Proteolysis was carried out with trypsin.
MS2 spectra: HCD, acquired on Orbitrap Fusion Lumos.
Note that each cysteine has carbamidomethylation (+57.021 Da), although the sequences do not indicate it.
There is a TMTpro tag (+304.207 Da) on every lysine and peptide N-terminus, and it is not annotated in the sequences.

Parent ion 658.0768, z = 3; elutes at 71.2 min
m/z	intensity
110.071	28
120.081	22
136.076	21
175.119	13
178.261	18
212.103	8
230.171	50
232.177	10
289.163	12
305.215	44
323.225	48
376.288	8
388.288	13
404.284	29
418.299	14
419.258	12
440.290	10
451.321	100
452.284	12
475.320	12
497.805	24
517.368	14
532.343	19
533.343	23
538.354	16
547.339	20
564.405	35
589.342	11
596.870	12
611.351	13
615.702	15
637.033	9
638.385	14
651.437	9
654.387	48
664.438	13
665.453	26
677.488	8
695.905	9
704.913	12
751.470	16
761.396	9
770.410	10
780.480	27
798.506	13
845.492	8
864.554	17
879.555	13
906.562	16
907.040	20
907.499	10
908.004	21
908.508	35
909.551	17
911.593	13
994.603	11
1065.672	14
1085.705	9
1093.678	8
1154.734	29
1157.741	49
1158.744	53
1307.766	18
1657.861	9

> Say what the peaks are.
451.321 y1, 564.405 y2, 665.453 y3, 780.480 y4, 879.555 y5, 994.603 b6, 497.805 b6 2+, 1093.678 b7, 547.339 b7 2+, 596.870 b8 2+, 1307.766 b9, 654.387 b9 2+, 704.913 b10 2+, 695.905 b10-H2O 2+, 1065.672 a7, 136.076 Y immonium, 305.215 intact tag

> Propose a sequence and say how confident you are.
RLGYISVVDTLK
Probability correct: 98%

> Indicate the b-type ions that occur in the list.
b6, b7, b8, b9 and b10.

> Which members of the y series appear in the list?
y1, y2, y3, y4 and y5.

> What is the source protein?
Ankyrin-2 (Ank2, Q8C8R3), residues 803 to 814; the same sequence is also encoded elsewhere (other genes: 2).

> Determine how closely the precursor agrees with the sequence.
The theoretical m/z is 658.0744, which gives an error of +3.6 ppm.